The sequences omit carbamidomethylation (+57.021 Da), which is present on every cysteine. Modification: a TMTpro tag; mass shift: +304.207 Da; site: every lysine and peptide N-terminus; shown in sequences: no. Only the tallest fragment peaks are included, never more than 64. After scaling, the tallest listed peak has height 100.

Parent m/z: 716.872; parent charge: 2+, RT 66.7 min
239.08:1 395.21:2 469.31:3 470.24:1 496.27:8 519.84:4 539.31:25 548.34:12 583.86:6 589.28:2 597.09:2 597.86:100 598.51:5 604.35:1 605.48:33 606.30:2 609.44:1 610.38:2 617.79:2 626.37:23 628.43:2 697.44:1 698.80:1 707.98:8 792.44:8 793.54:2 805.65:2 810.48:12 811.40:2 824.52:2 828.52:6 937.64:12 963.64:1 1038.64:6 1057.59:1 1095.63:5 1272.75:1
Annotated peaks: 395.21 -> y4, 496.27 -> y5, 824.52 -> b5, 937.64 -> b6, 1038.64 -> b7, 1095.63 -> b8, 707.98 -> precursor-H2O++
Peptide call: ANGNYITGVGY
Posterior probability: 90%
Formula: C58[13C]7H98N14[15N]2O20
Calculated monoisotopic mass: 1431.7319 Da
Explained intensity: 14%
Cleavages seen: 4 of 10
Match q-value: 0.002
Protein: Glucanase (DEJ46_05265, A0A5P2AQL2)
Neutral mass: 1431.729 Da
Cleavage: one end was not made by the enzyme

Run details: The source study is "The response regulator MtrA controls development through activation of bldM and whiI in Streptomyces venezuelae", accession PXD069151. The sample material stems from Streptomyces venezuelae. Recorded for this sample: strain: NRRL B-65442; material: mycelium from agar colonies; time: 5 days; mixed channels: wild type and mtrA deletion, each on MYM agar and R2YE agar; genome: NZ_CP018074.1. Proteolysis was carried out with trypsin. Mass spectrometer Orbitrap Eclipse, fragmentation CID. Fragment masses are of low resolution, good to about 0.5 m/z.